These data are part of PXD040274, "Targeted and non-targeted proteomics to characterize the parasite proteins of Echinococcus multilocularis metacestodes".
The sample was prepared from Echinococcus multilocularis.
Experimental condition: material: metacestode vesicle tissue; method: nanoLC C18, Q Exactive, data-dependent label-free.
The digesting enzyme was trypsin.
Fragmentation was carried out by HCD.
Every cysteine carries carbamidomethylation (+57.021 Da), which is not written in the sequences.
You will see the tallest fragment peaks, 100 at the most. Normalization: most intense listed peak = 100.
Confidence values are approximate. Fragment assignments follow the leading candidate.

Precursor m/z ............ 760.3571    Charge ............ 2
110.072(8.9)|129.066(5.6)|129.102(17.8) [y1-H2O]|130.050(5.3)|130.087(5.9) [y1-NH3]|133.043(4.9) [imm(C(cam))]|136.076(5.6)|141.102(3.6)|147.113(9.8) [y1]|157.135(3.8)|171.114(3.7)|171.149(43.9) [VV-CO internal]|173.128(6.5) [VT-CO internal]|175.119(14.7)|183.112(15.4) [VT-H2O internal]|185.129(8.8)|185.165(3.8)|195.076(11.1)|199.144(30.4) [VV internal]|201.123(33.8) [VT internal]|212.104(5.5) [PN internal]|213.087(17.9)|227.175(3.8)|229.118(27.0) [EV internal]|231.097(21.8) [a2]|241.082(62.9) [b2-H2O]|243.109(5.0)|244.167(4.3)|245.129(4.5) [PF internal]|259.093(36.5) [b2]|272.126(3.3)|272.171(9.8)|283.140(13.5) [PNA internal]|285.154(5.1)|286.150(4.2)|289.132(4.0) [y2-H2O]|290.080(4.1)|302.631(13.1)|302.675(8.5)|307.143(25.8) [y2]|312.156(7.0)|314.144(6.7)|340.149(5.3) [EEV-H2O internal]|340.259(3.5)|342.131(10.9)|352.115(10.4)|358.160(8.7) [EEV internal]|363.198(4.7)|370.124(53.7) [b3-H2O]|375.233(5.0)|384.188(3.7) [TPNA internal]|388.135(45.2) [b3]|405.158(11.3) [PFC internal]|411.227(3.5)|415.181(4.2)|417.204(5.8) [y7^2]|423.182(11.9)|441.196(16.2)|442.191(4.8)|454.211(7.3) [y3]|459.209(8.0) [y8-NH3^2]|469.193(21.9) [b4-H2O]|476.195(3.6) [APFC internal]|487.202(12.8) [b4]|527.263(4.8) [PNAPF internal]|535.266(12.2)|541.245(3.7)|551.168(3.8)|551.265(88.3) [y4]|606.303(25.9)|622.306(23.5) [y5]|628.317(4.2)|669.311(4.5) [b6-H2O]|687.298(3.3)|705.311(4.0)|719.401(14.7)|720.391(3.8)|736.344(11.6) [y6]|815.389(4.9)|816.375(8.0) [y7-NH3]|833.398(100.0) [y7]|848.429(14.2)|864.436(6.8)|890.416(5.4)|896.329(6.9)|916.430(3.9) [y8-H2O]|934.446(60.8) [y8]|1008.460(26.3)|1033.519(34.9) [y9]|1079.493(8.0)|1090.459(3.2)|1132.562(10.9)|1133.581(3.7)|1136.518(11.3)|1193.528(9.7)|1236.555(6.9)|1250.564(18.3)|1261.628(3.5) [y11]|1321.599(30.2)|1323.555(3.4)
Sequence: EEEVVTPNAPFCK
ID confidence: 0.99
Modifications: only the fixed ones
Precursor error: -1.8 ppm
Matched intensity: 65%
Bonds covered: 11 of 12
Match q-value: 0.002
Observed mass: 1518.700 Da
Cleavage: one end was not made by the enzyme
Order not shown by the fragments: none